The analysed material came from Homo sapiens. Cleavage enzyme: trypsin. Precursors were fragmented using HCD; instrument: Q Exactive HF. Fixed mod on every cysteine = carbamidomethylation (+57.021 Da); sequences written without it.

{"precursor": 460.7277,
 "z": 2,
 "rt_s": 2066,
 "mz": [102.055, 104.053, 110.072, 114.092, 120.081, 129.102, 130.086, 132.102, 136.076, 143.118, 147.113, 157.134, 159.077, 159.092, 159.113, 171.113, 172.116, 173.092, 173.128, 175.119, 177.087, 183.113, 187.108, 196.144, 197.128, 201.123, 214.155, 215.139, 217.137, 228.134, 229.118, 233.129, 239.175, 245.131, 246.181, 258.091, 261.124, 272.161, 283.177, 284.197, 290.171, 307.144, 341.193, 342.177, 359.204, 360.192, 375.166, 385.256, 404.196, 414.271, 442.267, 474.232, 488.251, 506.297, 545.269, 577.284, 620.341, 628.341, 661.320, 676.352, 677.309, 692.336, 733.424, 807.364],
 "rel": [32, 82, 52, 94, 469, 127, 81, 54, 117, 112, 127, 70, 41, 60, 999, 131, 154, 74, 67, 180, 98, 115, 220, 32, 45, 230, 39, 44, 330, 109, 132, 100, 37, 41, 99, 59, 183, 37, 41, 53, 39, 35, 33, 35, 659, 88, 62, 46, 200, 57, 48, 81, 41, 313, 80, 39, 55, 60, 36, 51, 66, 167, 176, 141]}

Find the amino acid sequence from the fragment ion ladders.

For precursor m/z 460.7277 and charge 2+: neutral mass 919.441 Da.

y series from the C-terminal end, starting value H2O + H+ (19.018):
y1 175.119: +156.101 = R
y3 359.204: +184.085 = a mass that would fit P + S
y4 474.232: +115.028 = D
y5 545.269: +71.037 = A
y6 692.336: +147.067 = F
y7 807.364: +115.028 = D
From: last y ion; to: whole peptide (MH+); difference: 113.08 = L/I

What the steps support is LDFAD[184.085]R; they leave the rest open. I and L are not distinguished.

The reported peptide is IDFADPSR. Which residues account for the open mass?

184.085: PS, 184.085 by calculation
Its calculated mass is 919.440 Da, and the precursor gives 919.441.

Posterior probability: 99%
Fragment matches: 120.081 is F immonium | 175.119 is y1 | 201.123 is a2 | 229.118 is b2 | 341.193 is y3-H2O | 342.177 is y3-NH3 | 359.204 is y3 | 474.232 is y4 | 545.269 is y5 | 692.336 is y6 | 807.364 is y7